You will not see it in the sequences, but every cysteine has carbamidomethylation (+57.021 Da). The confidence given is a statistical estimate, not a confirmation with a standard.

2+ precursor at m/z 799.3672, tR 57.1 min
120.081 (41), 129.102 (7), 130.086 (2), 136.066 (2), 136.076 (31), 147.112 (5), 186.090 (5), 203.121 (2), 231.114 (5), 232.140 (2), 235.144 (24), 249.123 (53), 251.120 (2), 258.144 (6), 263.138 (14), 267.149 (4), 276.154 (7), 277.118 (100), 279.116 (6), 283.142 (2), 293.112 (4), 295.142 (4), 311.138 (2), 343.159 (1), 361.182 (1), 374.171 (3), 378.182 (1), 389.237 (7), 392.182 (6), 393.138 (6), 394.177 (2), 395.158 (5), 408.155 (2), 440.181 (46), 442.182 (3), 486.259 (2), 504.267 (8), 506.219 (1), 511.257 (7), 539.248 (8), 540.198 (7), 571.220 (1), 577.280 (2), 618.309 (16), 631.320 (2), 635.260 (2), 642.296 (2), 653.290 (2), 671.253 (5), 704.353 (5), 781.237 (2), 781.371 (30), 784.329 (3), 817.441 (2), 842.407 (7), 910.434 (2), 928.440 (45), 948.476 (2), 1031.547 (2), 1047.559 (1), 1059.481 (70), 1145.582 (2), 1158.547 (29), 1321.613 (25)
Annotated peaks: 147.112: y1, 276.154: y2, 389.237: y3, 504.267: y4, 618.309: y5, 781.371: y6, 928.440: y7, 1059.481: y8, 1158.547: y9, 1321.613: y10, 277.118: b2, 440.181: b3, 539.248: b4, 129.102: y1-18, 130.086: y1-17, 258.144: y2-18, 486.259: y4-18, 910.434: y7-18, 249.123: a2, 511.257: a4, 203.121: VM-28 internal, 231.114: VM internal, 235.144: YV-28 internal, 251.120: MF-28 internal, 263.138: YV internal, 279.116: MF internal, 283.142: FY-28 internal, 293.112: EY internal, 311.138: FY internal, 343.159: NDI internal, 374.171: EYV-18 internal, 378.182: VMF internal, 392.182: EYV internal, 393.138: YND internal, 394.177: YVM internal, 442.182: MFY internal, 120.081: imm F, 136.076: imm Y
Peptide candidates:
1) FEYVMFYNDIEK (prob. 99%)
Monoisotopic mass: 1596.7170 Da
Precursor error: +1.8 ppm
Matched intensity: 90%
Neutral mass: 1596.720 Da
Residues whose order the peaks leave open: F1-E2

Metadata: Species: Homo sapiens. Fragmentation was carried out by HCD.